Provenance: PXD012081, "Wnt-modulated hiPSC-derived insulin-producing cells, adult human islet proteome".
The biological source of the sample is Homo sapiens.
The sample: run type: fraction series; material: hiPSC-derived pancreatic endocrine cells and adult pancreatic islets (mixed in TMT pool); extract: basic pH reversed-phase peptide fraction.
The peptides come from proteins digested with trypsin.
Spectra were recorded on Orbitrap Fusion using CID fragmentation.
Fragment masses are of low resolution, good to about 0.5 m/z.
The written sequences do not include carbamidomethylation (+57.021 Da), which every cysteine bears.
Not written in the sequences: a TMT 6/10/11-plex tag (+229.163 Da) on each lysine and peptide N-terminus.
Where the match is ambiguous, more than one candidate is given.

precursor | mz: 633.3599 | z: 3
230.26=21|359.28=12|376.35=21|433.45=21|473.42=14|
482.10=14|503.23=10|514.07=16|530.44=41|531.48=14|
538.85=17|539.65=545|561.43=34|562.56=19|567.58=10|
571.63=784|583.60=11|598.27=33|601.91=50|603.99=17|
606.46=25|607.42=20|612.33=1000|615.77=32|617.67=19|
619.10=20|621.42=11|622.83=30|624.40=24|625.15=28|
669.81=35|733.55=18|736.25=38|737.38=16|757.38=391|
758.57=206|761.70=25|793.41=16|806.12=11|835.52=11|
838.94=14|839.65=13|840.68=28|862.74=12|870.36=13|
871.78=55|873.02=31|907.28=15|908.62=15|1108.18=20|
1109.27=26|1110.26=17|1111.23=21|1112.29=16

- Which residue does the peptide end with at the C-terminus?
  Lysine, symbol K.

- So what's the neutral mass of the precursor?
  1897.058 Da, i.e. (m/z − 1.00728) × 3.

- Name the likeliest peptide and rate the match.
  M[+15.9949]YKEDPVQGK, good, 85%; or something else, speculative, 15%

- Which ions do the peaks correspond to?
  571.63 b(5)^2, 757.38 y(5), 758.57 y(5) M+1, 561.43 y(3), 761.70 y(9)^2, 376.35 y(1), 433.45 y(2)

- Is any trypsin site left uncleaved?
  1 in total, after K3.

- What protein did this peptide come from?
  Chromatin remodeling regulator CECR2 (CECR2, Q9BXF3), residues 164 to 173.

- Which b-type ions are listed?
  b5.

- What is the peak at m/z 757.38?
  The peak at m/z 757.38 belongs to y(5), i.e. the last 5 residues (PVQGK), charge 1+.